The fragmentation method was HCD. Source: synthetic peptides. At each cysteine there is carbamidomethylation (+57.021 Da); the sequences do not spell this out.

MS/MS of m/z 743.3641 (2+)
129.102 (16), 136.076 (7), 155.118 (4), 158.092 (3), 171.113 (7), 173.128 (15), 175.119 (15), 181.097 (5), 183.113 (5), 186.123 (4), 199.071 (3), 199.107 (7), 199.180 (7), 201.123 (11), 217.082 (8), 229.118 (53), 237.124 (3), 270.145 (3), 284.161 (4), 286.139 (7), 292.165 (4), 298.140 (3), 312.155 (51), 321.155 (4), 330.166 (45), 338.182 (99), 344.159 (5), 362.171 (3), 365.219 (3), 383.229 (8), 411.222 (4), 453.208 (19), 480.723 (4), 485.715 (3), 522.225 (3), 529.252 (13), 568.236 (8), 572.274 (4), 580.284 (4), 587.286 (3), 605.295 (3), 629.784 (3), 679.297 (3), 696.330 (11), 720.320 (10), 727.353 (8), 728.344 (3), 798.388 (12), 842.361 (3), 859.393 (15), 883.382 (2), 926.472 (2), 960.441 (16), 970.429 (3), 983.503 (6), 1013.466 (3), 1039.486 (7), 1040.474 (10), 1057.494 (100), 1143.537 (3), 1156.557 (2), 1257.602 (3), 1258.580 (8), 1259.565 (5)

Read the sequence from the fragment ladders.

The neutral mass of the precursor (m/z 743.3641, 2+) is 1484.714 Da.

Beginning at water plus a proton (19.018), read the y ions from the C-terminus:
y1 175.119: +156.101 = R
y2 338.182: +163.063 = Y
y3 453.208: +115.026 = D
y4 568.236: +115.028 = D
y5 696.330: +128.094 = K
y6 859.393: +163.063 = Y
y7 960.441: +101.048 = T
y8 1057.494: +97.053 = P
y9 1156.557: +99.063 = V
y10 1257.602: +101.045 = T
From the last y ion to the intact peptide (MH+): 228.12 = maybe D + L/I, or E + V; order not shown

b-ion ladder, read starting at the N-terminus, from a single proton (1.007):
b2 229.118: +228.111 = maybe D + L/I, or E + V, or M + P; order not shown
b3 330.166: +101.048 = T

These singly charged ions give only part of the sequence: [228.111 Da]TVPTYKDDYR.

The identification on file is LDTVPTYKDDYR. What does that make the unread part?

Gap 228.111 -> LD (228.111)
The peptide's calculated mass is 1484.715 Da.

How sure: 99%
Peak assignments: 1057.494 -> y8+ | 338.182 -> y2+ | 229.118 -> b2+ | 312.155 -> b3-H2O+ | 330.166 -> b3+ | 453.208 -> y3+ | 960.441 -> y7+ | 175.119 -> y1+ | 859.393 -> y6+ | 529.252 -> y8++ | 201.123 -> a2+ | 696.330 -> y5+ | 1040.474 -> y8-NH3+ | 720.320 -> int(PTYKDD) | 217.082 -> int(DT) | 568.236 -> y4+ | 136.076 -> immonium Y | 1039.486 -> y8-H2O+ | 199.107 -> int(PT) | 171.113 -> int(PT-CO) | 181.097 -> int(PT-H2O) | 344.159 -> int(PTY-H2O) | 292.165 -> int(YK) | 480.723 -> y7++ | 321.155 -> y2-NH3+ | 411.222 -> b4-H2O+ | 605.295 -> int(PTYKD) | 199.071 -> int(DT-H2O) | 842.361 -> y6-NH3+ | 1257.602 -> y10+ | 362.171 -> int(PTY) | 158.092 -> y1-NH3+ | 1156.557 -> y9+